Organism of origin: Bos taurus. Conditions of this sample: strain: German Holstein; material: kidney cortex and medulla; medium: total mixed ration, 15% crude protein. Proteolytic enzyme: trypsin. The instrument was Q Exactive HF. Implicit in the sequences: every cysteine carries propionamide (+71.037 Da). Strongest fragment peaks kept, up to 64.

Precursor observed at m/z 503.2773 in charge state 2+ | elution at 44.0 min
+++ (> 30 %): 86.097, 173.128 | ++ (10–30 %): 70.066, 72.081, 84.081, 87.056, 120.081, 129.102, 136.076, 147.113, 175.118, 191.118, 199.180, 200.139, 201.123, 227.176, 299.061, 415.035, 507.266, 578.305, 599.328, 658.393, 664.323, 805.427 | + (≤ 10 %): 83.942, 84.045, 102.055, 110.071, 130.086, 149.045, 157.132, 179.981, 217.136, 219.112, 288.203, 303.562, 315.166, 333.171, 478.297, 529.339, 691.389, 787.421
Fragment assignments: y1 +R at 175.12; y4 +GQF at 507.27; y5 +A at 578.31; y6 +I at 691.39; y7 +N at 805.43; b2 +SL at 201.12; b3 +N at 315.17; a2 at 173.13; Imm-Q-NH3 at 84.05; Imm-L/I at 86.10; Imm-N at 87.06; Imm-F at 120.08
Candidate: SLNIAGQFR [secure, 99%]
Modified residues: none | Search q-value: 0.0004 | Protein: Basement membrane-specific heparan sulfate proteoglycan core protein (LAMA1, F1MEG3) | Taxon: Bos taurus | Measured neutral mass: 1004.540 Da | Order not shown by the fragments: S1-L2, G6-F8